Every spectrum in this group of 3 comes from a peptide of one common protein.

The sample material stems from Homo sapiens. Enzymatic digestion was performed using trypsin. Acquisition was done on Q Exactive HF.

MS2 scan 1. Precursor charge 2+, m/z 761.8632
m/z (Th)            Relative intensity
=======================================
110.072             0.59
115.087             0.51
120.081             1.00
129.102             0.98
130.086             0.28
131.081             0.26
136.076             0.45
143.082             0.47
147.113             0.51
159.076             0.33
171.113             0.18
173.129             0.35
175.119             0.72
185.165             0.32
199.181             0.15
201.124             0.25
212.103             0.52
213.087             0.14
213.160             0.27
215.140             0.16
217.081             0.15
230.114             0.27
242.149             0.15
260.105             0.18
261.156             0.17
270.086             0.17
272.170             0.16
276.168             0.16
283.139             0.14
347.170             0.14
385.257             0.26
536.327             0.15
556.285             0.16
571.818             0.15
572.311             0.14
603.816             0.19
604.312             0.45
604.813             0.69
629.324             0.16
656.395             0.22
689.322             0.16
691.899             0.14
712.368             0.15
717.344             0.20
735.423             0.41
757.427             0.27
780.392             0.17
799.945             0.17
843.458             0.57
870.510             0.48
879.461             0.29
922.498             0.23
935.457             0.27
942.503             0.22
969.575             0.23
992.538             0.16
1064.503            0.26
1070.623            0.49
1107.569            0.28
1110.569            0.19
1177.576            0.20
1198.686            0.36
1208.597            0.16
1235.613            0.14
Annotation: 147.113 (y1); 261.156 (y2); 536.327 (y4); 780.392 (y6); 879.461 (y7); 992.538 (y8); 1107.569 (y9); 1235.613 (y10); 129.102 (y1-18); 130.086 (y1-17); 270.086 (b2-18); 260.105 (a2); 120.081 (immonium F)
Ranking:
* (+26.02)-NM(+15.99)QDLVEDFKNK	very likely, 90%

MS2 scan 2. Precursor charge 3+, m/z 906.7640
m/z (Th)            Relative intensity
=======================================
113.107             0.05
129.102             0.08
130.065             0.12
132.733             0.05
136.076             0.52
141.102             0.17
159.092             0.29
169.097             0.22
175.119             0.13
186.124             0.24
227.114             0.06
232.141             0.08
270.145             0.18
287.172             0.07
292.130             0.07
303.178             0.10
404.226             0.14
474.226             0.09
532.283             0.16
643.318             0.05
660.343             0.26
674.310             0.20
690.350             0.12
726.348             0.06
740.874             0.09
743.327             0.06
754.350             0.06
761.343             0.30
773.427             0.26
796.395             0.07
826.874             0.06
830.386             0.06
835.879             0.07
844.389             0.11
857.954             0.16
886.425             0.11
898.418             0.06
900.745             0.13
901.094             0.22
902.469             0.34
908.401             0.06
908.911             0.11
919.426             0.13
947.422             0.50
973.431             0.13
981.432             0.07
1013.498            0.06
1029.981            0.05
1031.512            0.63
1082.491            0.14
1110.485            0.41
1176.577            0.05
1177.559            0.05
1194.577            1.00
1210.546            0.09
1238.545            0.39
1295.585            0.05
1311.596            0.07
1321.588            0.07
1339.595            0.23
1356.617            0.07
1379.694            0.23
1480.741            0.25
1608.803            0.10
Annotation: 175.119 (y1); 232.141 (y2); 303.178 (y3); 404.226 (y4); 532.283 (y5); 660.343 (y6); 773.427 (y7); 902.469 (y8); 1031.512 (y9); 1194.577 (y10); 1379.694 (y11); 690.350 (y11^2+); 1480.741 (y12); 740.874 (y12^2+); 1608.803 (y13); 474.226 (b4); 674.310 (b6); 761.343 (b7); 947.422 (b8); 1110.485 (b9); 1238.545 (b10); 1339.595 (b11); 844.389 (b13^2+); 908.911 (b14^2+); 973.431 (b15^2+); 1029.981 (b16^2+); 643.318 (y6-17); 1013.498 (y9-18); 1177.559 (y10-17); 796.395 (y13-17^2+); 227.114 (b2-17); 743.327 (b7-18); 1321.588 (b11-18); 754.350 (b12-17^2+); 835.879 (b13-17^2+); 919.426 (a8); 1082.491 (a9); 1210.546 (a10); 1311.596 (a11); 901.094 (parent-17^3+); 287.172 (int(TK(+57.02))); 292.130 (int(YQ)); 136.076 (immonium Y); 159.092 (immonium W)
Ranking:
* SRTEAESWYQTK(+57.02)YEELQQTAGR	very likely, 90%

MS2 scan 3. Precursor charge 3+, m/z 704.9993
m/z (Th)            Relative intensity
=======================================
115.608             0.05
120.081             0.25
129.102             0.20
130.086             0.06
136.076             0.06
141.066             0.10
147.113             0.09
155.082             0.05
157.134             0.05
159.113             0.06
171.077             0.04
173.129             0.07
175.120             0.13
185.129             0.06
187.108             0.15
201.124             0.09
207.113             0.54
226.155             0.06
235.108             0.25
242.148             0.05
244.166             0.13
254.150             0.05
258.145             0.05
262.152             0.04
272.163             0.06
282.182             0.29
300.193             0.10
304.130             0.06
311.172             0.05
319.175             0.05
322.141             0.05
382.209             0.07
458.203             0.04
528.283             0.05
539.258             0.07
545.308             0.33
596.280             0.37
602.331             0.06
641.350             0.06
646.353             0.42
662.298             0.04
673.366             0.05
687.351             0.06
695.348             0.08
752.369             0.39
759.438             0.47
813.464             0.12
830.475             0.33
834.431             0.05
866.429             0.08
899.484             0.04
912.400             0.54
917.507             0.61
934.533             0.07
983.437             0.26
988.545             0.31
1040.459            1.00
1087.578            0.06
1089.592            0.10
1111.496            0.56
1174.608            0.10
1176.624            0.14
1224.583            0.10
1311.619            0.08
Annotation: 175.120 (y1); 262.152 (y2); 319.175 (y3); 539.258 (y5); 596.280 (y6); 695.348 (y7); 752.369 (y8); 912.400 (y9); 983.437 (y10); 1040.459 (y11); 1111.496 (y12); 1224.583 (y13); 1311.619 (y14); 242.148 (int(LAG)); 254.150 (int(SLA-18)); 272.163 (int(SLA)); 282.182 (int(VSL-18)); 300.193 (int(VSL)); 120.081 (immonium F); 136.076 (immonium Y)
Ranking:
* GGGGGGFGRVSLAGAC(+57.02)GVGGYGSR	very likely, 90%

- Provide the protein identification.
  Keratin, type II cytoskeletal 5 (KRT5, P13647).

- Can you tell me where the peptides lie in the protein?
  GGGGGGFGRVSLAGACGVGGYGSR (40-63), NMQDLVEDFKNK (246-257), SRTEAESWYQTKYEELQQTAGR (353-374).

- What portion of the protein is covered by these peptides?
  58 of 590 residues, which is 10%.